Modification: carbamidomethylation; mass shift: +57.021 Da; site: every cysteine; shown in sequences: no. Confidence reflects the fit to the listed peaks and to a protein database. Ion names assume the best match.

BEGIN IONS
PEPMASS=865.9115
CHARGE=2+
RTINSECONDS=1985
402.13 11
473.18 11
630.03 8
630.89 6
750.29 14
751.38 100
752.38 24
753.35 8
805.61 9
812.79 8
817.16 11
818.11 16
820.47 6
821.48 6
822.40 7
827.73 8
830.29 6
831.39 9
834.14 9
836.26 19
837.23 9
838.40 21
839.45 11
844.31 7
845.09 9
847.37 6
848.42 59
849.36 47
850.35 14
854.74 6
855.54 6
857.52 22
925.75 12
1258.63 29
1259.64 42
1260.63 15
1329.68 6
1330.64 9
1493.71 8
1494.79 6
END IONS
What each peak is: y11+ 1258.63; y11++ 630.03; y12+ +A 1329.68; b3+ +THY 402.13; b4+ +A 473.18; b13++ 750.29
Best hit: THYAPPLTYNPEDGR (good, 90%)
Modifications: none
Molecular formula: C77H111N21O25
Monoisotopic mass: 1729.8060 Da
Mass error: +1.4 ppm
Explained intensity: 12%
Bonds covered: 3 of 14
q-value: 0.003
From protein: DUF1499 domain-containing protein (CHLRE_11g468750v5, A8JC47)
Residues: 108-122
Organism: Chlamydomonas reinhardtii
Neutral mass: 1729.808 Da
Residues whose order the peaks leave open: T1-Y3, P5-D13, G14-R15

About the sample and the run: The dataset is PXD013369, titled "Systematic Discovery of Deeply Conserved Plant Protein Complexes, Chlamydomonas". Organism: Chlamydomonas reinhardtii. Sample details: run type: fraction series; material: whole cells; fraction: 50. The digesting enzyme was trypsin. Acquired with CID fragmentation. Fragment tolerance: 0.5 m/z.